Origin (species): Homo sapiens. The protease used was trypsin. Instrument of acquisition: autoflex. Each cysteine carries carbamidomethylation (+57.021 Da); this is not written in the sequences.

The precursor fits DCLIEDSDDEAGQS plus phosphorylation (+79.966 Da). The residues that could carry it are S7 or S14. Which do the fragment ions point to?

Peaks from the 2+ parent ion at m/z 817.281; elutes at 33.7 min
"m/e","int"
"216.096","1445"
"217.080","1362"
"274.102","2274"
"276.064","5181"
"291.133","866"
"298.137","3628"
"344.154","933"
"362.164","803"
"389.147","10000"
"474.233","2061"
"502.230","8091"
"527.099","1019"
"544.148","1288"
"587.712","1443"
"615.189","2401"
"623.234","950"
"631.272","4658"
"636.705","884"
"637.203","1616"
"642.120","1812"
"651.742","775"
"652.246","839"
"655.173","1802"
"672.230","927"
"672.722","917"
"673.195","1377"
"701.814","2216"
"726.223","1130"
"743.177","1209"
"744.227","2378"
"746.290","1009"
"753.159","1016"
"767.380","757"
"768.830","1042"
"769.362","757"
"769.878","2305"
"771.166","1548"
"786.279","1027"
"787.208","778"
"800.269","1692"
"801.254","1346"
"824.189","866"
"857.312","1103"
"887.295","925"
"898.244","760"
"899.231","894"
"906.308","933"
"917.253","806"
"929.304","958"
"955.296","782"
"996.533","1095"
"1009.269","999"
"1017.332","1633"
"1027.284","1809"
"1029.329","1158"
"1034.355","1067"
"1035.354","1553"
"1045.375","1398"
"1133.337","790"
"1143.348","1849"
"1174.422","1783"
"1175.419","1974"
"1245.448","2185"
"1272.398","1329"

Modification site S7, peptide DCLIEDS(+79.97)DDEAGQS. Placement on S7 fits y4 at 362.164, b9 at 1143.348 and b10 at 1272.398; placement on S14 does not.

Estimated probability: 99%
Peak assignments: 362.164 is y4, 276.064 is b2 +DC, 389.147 is b3 +L, 502.230 is b4 +I, 631.272 is b5 +E, 1143.348 is b9, 1272.398 is b10 +E, 216.096 is y2-H2O, 217.080 is y2-NH3, 274.102 is y3-NH3, 344.154 is y4-H2O, 1034.355 is y10-H3PO4, 1045.375 is b9-H3PO4, 1174.422 is b10-H3PO4, 1245.448 is b11-H3PO4, 474.233 is a4, 527.099 is internal EDS(+79.97)D, 1175.419 is b10-H3PO4 iso1